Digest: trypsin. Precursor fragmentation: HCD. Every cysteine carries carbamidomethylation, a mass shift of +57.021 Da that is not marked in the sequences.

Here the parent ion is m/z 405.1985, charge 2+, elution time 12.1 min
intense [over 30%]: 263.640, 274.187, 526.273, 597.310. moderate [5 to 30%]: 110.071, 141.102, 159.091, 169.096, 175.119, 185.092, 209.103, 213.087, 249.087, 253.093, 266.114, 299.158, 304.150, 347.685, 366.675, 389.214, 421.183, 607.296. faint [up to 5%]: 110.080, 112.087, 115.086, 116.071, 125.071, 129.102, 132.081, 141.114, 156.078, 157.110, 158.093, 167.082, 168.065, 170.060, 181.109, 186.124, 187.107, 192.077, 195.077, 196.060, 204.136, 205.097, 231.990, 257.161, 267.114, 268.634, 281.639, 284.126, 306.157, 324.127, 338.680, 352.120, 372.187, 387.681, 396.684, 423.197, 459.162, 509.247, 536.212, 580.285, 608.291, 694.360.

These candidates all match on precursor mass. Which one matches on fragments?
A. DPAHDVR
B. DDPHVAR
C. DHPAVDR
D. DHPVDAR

Option A: DPAHDVR. Matched b and y ion counts: 13 for A, 3 for B, 6 for C and 4 for D.

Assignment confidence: almost certain, 99%
Fragment matches:
110.071 H immonium
112.087 R-17 immonium
141.102 internal PA-28
157.110 y1-18
158.093 y1-17
169.096 internal PA
175.119 y1
181.109 internal AH-28
185.092 a2
195.077 b2-18
209.103 internal AH
213.087 b2
253.093 internal HD
257.161 y2-17
263.640 y4^2+
266.114 b3-18
274.187 y2
284.126 b3
299.158 y5^2+
306.157 internal PAH
324.127 internal AHD
338.680 y6-18^2+
347.685 y6^2+
372.187 y3-17
389.214 y3
396.684 p-17^2+
421.183 b4
423.197 internal AHDV
509.247 y4-17
526.273 y4
536.212 b5
580.285 y5-17
597.310 y5
694.360 y6